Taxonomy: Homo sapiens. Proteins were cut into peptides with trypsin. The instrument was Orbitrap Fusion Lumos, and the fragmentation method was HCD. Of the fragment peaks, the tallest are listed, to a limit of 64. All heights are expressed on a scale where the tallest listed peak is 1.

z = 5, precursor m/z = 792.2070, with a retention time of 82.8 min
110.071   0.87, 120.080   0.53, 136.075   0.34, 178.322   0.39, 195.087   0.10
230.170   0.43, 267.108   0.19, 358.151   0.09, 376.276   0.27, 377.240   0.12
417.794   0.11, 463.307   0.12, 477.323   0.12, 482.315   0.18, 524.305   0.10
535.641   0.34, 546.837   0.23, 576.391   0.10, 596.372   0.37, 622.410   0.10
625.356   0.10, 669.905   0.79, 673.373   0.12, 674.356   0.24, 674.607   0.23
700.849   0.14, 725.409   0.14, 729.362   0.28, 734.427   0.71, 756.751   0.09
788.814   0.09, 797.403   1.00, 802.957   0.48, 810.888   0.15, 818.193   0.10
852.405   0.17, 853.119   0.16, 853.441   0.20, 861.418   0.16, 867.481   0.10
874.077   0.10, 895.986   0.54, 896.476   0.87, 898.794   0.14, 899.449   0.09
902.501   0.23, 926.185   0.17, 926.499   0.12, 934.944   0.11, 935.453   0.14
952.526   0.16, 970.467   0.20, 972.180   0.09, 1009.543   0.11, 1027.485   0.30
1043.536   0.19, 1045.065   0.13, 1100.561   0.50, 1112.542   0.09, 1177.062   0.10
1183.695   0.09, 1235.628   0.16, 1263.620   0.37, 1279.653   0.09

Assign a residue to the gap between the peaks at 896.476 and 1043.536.
The two peaks differ by 147.060; this matches phenylalanine (F), residue mass 147.068.

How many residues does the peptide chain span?
28 residues in total.

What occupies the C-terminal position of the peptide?
K, that is, lysine.

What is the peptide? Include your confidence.
1. (tmt)-FFTGDVFGYHGYTFANLGEHEFVEEK(tmt)TK(tmt)	99%

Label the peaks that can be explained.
{"376.276": "y1", "477.323": "y2", "417.794": "y3^2", "482.315": "y4^2", "546.837": "y5^2", "596.372": "y6^2", "669.905": "y7^2", "734.427": "y8^2", "802.957": "y9^2", "535.641": "y9^3", "867.481": "y10^2", "895.986": "y11^2", "952.526": "y12^2", "1009.543": "y13^2", "673.373": "y13^3", "1045.065": "y14^2", "853.119": "y18^3", "898.794": "y19^3", "377.240": "b1", "524.305": "b2", "625.356": "b3", "797.403": "b5", "896.476": "b6", "1043.536": "b7", "1100.561": "b8", "1263.620": "b9", "700.849": "b10^2", "729.362": "b11^2", "810.888": "b12^2", "861.418": "b13^2", "934.944": "b14^2", "970.467": "b15^2", "1027.485": "b16^2", "1112.542": "b18^2", "1177.062": "b19^2", "852.405": "b13-H2O^2", "1235.628": "a9", "788.814": "precursor-NH3^5", "195.087": "HG internal", "267.108": "EH internal", "358.151": "GYH internal", "110.071": "imm H", "120.080": "imm F", "136.075": "imm Y", "230.170": "whole tag", "935.453": "b14^2 iso1"}

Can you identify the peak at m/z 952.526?
m/z 952.526 corresponds to y12^2, i.e. the last 12 residues (LGEHEFVEEKTK), charge 2+.

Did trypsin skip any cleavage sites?
n = 1; after K26.

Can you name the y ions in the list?
y1, y2, y3, y4, y5, y6, y7, y8, y9, y10, y11, y12, y13, y14, y18 and y19.